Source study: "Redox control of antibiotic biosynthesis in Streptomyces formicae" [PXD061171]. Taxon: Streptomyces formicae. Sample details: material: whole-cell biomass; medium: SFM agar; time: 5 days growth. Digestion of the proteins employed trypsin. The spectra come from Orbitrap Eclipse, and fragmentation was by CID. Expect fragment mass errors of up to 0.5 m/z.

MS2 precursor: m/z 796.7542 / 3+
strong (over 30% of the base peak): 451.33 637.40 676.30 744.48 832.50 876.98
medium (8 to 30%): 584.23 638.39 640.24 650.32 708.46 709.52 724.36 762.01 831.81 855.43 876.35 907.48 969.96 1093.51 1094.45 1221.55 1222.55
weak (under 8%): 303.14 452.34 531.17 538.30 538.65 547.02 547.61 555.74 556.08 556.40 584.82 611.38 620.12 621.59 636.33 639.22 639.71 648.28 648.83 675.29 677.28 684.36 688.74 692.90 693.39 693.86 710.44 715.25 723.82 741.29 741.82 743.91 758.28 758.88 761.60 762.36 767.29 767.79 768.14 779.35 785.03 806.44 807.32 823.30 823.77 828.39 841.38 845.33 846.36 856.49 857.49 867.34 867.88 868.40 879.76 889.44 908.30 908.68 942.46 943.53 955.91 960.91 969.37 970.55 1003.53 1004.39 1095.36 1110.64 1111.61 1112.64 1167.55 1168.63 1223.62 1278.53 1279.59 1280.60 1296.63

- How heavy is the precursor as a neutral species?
  Applying (m/z − 1.00728) × 3 yields 2387.241 Da.

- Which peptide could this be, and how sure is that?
  (tmtpro)-SEVDATWQGPASFAWK(tmtpro) (confidence 0.99)

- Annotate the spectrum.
  451.33  y1 +K(tmtpro)
637.40  y2 +W
708.46  y3 +A
855.43  y4 +F
942.46  y5 +S
1110.64  y7 +PA
1167.55  y8 +G
584.23  y8++
648.28  y9++ +Q
806.44  b5
907.48  b6 +T
1093.51  b7 +W
1221.55  b8 +Q
611.38  b8++
1278.53  b9 +G
724.36  b11++ +PA
969.96  b15++
889.44  b6-H2O
831.81  b13-H2O++
452.34  y1 iso1
638.39  y2 iso1
709.52  y3 iso1
807.32  b5 iso1
908.30  b6 iso1
943.53  y5 iso1
1111.61  y7 iso1
1168.63  y8 iso1
1222.55  b8 iso1
1279.59  b9 iso1

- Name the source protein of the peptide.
  Secreted protein (KY5_0072c, A0A291Q0D2), residues 113 to 128.

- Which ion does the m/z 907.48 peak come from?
  Ion: b6. m/z: 907.48. Corresponds to the first 6 residues (SEVDAT), charge 1+.

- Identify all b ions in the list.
  b5, b6, b7, b8, b9, b11 and b15.